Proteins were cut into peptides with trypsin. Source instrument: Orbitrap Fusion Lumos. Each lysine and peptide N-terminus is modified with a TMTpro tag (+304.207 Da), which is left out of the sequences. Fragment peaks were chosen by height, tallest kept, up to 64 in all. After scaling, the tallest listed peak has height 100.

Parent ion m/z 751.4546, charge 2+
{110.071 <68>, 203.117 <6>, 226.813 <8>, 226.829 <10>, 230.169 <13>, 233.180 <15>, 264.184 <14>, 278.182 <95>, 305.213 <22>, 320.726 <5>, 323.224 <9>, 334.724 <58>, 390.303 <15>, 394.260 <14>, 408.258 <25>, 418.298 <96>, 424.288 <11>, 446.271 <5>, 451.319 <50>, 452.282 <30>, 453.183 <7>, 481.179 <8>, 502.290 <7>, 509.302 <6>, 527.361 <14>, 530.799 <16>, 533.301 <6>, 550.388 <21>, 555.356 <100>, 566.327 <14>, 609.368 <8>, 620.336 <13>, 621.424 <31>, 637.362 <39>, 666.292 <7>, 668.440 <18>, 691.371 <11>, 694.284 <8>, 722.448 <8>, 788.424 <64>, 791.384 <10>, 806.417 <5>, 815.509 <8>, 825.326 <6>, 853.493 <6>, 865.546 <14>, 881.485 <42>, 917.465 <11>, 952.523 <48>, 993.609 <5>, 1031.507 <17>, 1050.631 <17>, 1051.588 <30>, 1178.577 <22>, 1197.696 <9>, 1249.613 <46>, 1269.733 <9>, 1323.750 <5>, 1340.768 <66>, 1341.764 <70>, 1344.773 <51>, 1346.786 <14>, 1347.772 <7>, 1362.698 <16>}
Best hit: FGGALMAVK (very high)
Chemical formula: C57[13C]14H118N12[15N]4O16S
Monoisotopic mass: 1500.8984 Da
Share of listed intensity explained: 26%
Bond coverage: 7 of 8
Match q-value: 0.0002
Stretches of unproven order: L5-M6
Explained peaks: {"intact tag": 305.21, "a1": 424.29, "y1": 451.32, "b1": 452.28, "b2": 509.30, "y2": 550.39, "b3": 566.33, "a4": 609.37, "y3": 621.42, "b4": 637.36, "a6": 853.49, "y5": 865.55, "b6": 881.49, "b7": 952.52, "y7": 993.61, "y8": 1050.63, "b8": 1051.59}
Further peaks fit a co-eluting peptide: IHLFMGGVGNDGHIAFNEPASSLASR, 4+, precursor 751.14. Ions: y4 446.27, y5 533.30, b2 555.36, y6 620.34, b3 668.44, y7 691.37, y8 788.42, b4 815.51, y9 917.47, y10 1031.51, y11 1178.58, y12 1249.61, y13 1362.70